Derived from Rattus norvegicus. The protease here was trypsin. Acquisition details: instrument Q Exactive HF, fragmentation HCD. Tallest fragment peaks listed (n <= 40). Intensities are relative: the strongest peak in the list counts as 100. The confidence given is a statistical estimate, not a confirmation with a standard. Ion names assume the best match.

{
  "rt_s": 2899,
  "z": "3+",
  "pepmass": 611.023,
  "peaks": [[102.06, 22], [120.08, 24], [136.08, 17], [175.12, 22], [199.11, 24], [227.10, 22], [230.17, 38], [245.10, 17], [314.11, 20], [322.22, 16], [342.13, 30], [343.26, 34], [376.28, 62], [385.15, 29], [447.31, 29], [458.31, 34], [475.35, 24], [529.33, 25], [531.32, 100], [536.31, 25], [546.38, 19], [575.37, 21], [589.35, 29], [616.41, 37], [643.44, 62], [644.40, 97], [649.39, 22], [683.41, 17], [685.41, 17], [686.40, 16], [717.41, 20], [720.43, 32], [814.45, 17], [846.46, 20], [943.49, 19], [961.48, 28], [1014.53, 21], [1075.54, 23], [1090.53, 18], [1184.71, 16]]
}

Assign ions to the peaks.
y1+ +K[TMT6plex]: 376.28
y2+ +V: 475.35
y3+ +A: 546.38
y4+ +P: 643.44
y4++: 322.22
b1+ +[TMT6plex]-I: 343.26
b2+ +W: 529.33
b4+ +PG: 683.41
b7+ +YND: 1075.54
b6-NH3+: 943.49
imm(Y): 136.08
intact tag: 230.17

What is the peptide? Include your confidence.
[TMT6plex]-IWPGYNDLPAVK[TMT6plex]
Assignment confidence: firm
Likely co-fragmented peptide: [TMT6plex]-IMGIPEDEQMGLLR, 3+, precursor 610.99. Ions: y1+ 175.12, y4+ 458.31, b3+ 531.32, y5+ 589.35, b4+ 644.40, y6+ 717.41, y8+ 961.48, y9+ 1090.53